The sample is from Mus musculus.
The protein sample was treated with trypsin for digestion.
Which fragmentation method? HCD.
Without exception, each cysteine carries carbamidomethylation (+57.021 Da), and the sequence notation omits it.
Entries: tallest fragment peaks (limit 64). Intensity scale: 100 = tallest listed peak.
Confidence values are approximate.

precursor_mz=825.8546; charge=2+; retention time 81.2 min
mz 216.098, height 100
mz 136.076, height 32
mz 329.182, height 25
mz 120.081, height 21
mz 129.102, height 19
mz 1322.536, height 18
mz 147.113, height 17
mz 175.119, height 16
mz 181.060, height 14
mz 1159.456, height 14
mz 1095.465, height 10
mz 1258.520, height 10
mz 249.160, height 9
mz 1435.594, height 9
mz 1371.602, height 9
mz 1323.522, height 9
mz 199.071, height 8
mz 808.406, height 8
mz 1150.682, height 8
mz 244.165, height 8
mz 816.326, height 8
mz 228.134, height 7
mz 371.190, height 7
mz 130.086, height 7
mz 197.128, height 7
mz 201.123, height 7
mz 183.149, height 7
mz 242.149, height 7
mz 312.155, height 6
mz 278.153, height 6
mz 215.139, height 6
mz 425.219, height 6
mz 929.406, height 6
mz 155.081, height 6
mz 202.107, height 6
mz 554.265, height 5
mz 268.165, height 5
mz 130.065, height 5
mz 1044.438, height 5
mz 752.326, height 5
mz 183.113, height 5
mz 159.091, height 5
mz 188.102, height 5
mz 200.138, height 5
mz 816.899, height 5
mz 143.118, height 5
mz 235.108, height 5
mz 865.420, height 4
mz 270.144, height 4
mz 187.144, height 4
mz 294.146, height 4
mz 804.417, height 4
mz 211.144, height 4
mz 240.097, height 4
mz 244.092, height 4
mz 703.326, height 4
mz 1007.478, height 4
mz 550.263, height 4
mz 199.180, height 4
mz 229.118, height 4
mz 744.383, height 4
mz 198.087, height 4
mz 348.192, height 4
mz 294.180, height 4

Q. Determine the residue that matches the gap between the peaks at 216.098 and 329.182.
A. Here the gap is 113.084, a match for leucine or isoleucine (L/I) with its residue mass of 113.084.

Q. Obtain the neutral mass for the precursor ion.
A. 1649.695 Da, i.e. (m/z − 1.00728) × 2.

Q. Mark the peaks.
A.
  216.10 b2
  136.08 imm(Y)
  329.18 b3
  120.08 imm(F)
  129.10 y1-H2O
  1322.54 y10
  147.11 y1
  1159.46 y9
  1095.47 y9-CH4SO
  199.07 b2-NH3
  816.33 y6
  130.09 y1-NH3
  201.12 int DL-CO
  242.15 int QL
  312.16 b3-NH3
  278.15 y2
  425.22 y3
  929.41 y7
  554.27 y4
  1044.44 y8
  752.33 y6-CH4SO
  188.10 a2
  229.12 int DL
  198.09 b2-H2O

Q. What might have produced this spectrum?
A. SQLYDDLM[Oxidation]DEFMK - firm

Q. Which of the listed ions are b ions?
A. b2 and b3.

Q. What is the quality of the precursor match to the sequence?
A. The error is -0.4 ppm, given a calculated m/z of 825.8549.